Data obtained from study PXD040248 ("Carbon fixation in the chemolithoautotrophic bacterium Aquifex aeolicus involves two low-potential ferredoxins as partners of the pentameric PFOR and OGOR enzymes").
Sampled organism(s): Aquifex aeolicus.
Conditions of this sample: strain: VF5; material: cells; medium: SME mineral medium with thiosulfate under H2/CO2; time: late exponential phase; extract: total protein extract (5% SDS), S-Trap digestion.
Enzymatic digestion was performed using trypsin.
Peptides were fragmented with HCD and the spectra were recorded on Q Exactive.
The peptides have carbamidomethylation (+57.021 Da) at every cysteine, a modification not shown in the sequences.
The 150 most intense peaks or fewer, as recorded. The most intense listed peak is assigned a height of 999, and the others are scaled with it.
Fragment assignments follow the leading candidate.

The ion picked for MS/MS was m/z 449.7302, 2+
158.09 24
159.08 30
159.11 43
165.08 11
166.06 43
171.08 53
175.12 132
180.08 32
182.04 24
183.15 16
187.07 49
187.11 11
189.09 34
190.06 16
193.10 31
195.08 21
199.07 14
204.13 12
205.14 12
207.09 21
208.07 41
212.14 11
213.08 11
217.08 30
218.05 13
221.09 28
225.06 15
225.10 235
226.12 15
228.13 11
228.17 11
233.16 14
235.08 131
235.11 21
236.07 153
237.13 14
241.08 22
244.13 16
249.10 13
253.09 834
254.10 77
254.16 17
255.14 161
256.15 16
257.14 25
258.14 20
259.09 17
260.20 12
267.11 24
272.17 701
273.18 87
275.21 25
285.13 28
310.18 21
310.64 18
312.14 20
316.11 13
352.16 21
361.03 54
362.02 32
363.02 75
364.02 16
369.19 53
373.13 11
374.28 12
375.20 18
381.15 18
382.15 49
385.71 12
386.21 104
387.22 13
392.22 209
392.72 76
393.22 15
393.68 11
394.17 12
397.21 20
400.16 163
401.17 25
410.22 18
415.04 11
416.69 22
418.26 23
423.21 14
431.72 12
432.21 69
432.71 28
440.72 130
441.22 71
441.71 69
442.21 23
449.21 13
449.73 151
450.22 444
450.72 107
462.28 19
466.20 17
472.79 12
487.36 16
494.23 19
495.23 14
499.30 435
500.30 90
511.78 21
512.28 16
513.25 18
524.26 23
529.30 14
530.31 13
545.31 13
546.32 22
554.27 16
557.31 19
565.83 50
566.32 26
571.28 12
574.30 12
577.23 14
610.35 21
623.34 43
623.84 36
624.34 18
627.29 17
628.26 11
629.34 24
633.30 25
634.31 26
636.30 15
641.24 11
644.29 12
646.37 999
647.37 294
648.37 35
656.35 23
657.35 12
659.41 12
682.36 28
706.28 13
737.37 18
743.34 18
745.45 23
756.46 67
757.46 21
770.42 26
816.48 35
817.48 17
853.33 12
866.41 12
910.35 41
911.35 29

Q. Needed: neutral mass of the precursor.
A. Mass (neutral) 897.446 Da, computed as (m/z − 1.00728) × 2.

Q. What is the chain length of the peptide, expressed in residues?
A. The peptide is 7 residues long.

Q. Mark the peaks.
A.
mz,ion
158.09,y1-17
175.12,y1
225.10,a2
228.13,int LN
235.08,b2-18
253.09,b2
254.10,b2 iso1
254.16,y2-18
255.14,y2-17
256.15,y2-17 iso1
257.14,int HF-28
272.17,y2
273.18,y2 iso1
285.13,int HF
369.19,y3-17
375.20,int FLN
382.15,b3-18
386.21,y3
387.22,y3 iso1
392.22,y6(2+)
392.72,y6(2+) iso1
393.22,y6(2+) iso2
400.16,b3
401.17,b3 iso1
440.72,p-18(2+)
449.73,p(2+)
499.30,y4
500.30,y4 iso1
513.25,b4
627.29,b5
629.34,y5-17
646.37,y5
647.37,y5 iso1
648.37,y5 iso2

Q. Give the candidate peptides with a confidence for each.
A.
1. DHFLNPR: very strong, 99%

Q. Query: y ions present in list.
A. y1, y2, y3, y4, y5 and y6.

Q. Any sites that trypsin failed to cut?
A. No, none.

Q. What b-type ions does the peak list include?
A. b2, b3, b4 and b5.

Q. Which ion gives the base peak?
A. The identity of the m/z 646.37 peak is y5: the last 5 residues (FLNPR), charge 1+.